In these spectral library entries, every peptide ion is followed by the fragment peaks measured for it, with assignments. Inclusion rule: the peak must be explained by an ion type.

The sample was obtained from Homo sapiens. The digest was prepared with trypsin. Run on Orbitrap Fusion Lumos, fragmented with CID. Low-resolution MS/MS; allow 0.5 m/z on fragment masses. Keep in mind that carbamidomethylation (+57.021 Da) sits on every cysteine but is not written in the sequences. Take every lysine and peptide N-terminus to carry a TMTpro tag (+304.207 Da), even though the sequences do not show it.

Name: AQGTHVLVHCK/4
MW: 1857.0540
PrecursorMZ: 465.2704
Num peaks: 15
400.16 30 b5(2+)
433.33 100 y1-H2O or y8(3+)
449.87 69 b6(2+)
451.34 68 y1
452.40 16 y1 iso1
460.98 16 prec-H2O(4+)
480.77 20 y5(2+)
506.38 37 b7(2+)
530.35 41 y6(2+)
555.82 62 b8(2+)
561.31 9 b3
598.82 21 y7(2+)
611.37 45 y2
624.34 41 b9(2+)
662.36 17 b4
Estimated probability: 0.99

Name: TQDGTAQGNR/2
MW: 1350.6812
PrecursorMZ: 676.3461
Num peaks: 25
329.22 2 y3-NH3
346.13 2 y3
378.24 2 a1
406.23 7 b1
474.29 2 y4
516.31 2 b2-H2O
534.30 4 b2
628.33 2 y6-H2O
646.27 3 y6
649.38 84 b3
667.36 27 prec-H2O(2+)
685.41 3 y7-H2O
703.41 100 y7
704.34 8 y7 iso1
706.38 2 b4
807.37 6 b5
818.37 6 y8
878.47 9 b6
946.40 10 y9
947.58 2 y9 iso1
1006.46 13 b7
1007.58 2 b7 iso1
1063.57 3 b8
1177.61 8 b9
1178.61 2 b9 iso1
Estimated probability: 0.99